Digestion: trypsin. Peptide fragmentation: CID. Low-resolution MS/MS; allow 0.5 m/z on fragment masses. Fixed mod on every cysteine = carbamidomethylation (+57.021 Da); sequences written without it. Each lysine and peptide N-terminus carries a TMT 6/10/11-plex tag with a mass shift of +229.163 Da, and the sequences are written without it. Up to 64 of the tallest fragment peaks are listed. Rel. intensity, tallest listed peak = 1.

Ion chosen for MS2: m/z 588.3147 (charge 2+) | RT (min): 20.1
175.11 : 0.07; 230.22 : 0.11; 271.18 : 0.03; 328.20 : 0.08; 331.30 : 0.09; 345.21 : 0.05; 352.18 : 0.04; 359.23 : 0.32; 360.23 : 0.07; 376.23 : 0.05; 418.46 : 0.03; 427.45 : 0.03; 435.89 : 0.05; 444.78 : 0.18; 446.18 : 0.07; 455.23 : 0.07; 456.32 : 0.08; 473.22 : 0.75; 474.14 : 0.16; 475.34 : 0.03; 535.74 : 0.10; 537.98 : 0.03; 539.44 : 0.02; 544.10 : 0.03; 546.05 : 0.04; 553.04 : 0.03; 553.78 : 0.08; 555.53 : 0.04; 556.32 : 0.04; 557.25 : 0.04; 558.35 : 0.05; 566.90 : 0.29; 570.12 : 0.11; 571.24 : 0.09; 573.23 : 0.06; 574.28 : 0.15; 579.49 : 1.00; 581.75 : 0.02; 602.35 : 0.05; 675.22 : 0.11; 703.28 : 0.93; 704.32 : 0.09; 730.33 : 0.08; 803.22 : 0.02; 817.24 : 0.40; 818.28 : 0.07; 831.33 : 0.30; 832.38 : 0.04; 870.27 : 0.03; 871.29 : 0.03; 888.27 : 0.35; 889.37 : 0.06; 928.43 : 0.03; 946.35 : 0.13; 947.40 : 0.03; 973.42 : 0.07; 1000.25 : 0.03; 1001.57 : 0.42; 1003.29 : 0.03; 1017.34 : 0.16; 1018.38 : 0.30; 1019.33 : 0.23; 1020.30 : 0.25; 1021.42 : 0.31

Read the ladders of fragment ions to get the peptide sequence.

Precursor m/z 588.3147 at 2+ works out to 1174.615 Da neutral mass.

y series read C-terminus first; origin at water plus a proton (19.018):
y1 175.11: +156.09 = R
y3 345.21: +170.10 = maybe A + V, or G + L/I; order not shown
y4 473.22: +128.01 = Q
y5 602.35: +129.13 = E
y6 730.33: +127.98 = Q
y7 817.24: +86.91 = S
Going from the last y ion to the whole peptide (MH+): 358.38 = E with the terminal +229.16

Reading from the N-terminal end, the b series starts at a proton (1.007):
b1 359.23: +358.22 = E with the terminal +229.16
b2 446.18: +86.95 = S
b3 574.28: +128.10 = Q
b4 703.28: +129.00 = E
b5 831.33: +128.05 = Q
b6 888.27: +56.94 = G
b7 1001.57: +113.30 = L/I
Taking water and the last b ion from MH+ leaves 156.04 = R

matched_peptide = ESQEQGLR; calculated_mass = 1174.615 Da. The masses do not tell L from I, so that choice is not read from the ladders.

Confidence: 99%
Explained peaks:
579.49  parent-H2O++
703.28  b4
473.22  y4
1001.57  b7
817.24  y7
888.27  b6
359.23  b1
831.33  b5
474.14  y4 M+1
574.28  b3
675.22  a4
331.30  a1
704.32  b4 M+1
456.32  y4-NH3
730.33  y6
328.20  y3-NH3
455.23  y4-H2O
175.11  y1
360.23  b1 M+1
446.18  b2
818.28  y7 M+1
973.42  a7
889.37  b6 M+1
602.35  y5
345.21  y3
557.25  b3-NH3
832.38  b5 M+1
871.29  b6-NH3
271.18  y2-NH3
870.27  b6-H2O